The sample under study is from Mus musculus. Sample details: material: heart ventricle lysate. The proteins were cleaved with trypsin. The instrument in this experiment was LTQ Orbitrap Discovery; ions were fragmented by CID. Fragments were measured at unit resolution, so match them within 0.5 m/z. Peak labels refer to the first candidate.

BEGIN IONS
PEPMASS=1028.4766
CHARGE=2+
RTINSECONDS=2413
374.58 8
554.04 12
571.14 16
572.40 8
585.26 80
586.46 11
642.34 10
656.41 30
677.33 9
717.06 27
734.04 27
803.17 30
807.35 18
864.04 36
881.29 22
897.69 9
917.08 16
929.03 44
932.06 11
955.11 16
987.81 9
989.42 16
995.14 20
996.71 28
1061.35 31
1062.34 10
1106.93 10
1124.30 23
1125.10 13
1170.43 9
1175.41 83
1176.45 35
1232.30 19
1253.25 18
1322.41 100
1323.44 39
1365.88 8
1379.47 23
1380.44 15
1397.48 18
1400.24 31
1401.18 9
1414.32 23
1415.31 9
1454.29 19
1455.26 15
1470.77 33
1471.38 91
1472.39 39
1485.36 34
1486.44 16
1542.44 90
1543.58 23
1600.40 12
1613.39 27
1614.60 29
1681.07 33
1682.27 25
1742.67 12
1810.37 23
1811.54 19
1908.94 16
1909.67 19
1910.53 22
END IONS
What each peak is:
mz,ion
585.26,y5
656.41,y6 +A
803.17,y7 +M(ox)
932.06,y8 +E
1061.35,y9 +E
1175.41,y10 +N
1322.41,y11 +F
1485.36,y12 +Y
1542.44,y13 +G
1613.39,y14 +A
807.35,y14(2+)
1742.67,y15 +E
929.03,y16(2+) +N
571.14,b6
734.04,b7 +Y
881.29,b8 +F
995.14,b9 +N
1124.30,b10 +E
1253.25,b11 +E
1400.24,b12 +M(ox)
1471.38,b13 +A
1810.37,b16 +PIE
1909.67,b17 +V
554.04,b6-NH3
717.06,b7-NH3
864.04,b8-NH3
1454.29,b13-NH3
586.46,y5 13C
1062.34,y9 13C
1176.45,y10 13C
1323.44,y11 13C
1401.18,b12 13C
1455.26,b13-NH3 13C
1472.39,b13 13C
1486.44,y12 13C
1543.58,y13 13C
1811.54,b16 13C
1910.53,b17 13C
Proposed peptides:
* (cam)-AANEAGYFNEEM(ox)APIEVK: 65%
Measured neutral mass: 2054.939 Da